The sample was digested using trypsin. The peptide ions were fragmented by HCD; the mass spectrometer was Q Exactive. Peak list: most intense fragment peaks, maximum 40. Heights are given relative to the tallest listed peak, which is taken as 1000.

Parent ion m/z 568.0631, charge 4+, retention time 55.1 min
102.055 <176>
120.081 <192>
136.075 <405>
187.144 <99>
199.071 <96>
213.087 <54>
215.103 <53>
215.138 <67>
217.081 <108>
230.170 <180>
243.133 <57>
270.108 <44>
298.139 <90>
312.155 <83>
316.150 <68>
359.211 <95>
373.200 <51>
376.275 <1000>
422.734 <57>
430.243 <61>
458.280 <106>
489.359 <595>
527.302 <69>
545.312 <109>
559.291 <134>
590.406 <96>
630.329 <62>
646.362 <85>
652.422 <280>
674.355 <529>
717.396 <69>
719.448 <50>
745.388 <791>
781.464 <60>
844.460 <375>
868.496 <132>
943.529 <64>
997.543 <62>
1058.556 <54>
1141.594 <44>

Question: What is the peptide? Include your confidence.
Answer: [+229.1629]-EVSEAVVDTLESEYLK[+229.1629] (0.99)

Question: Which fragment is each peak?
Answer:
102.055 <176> Imm-E
120.081 <192> unassigned
136.075 <405> Imm-Y
187.144 <99> TL-CO internal
199.071 <96> SE-H2O internal
213.087 <54> unassigned
215.103 <53> VD internal
215.138 <67> TL internal
217.081 <108> SE internal
230.170 <180> whole tag
243.133 <57> LE internal
270.108 <44> unassigned
298.139 <90> VSE-H2O internal
312.155 <83> unassigned
316.150 <68> VSE internal
359.211 <95> b1
373.200 <51> unassigned
376.275 <1000> y1
422.734 <57> unassigned
430.243 <61> unassigned
458.280 <106> b2
489.359 <595> y2
527.302 <69> b3-H2O
545.312 <109> b3
559.291 <134> unassigned
590.406 <96> unassigned
630.329 <62> unassigned
646.362 <85> a4
652.422 <280> y3
674.355 <529> b4
717.396 <69> a5
719.448 <50> unassigned
745.388 <791> b5
781.464 <60> y4
844.460 <375> b6
868.496 <132> y5
943.529 <64> b7
997.543 <62> y6
1058.556 <54> b8
1141.594 <44> b9-H2O

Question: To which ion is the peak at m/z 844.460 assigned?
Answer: m/z 844.460 is due to b6, that is, the first 6 residues (EVSEAV), charge 1+.

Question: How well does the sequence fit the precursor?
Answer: Computed m/z 568.0608, giving +4.0 ppm error.

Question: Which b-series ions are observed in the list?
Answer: b1, b2, b3, b4, b5, b6, b7 and b8.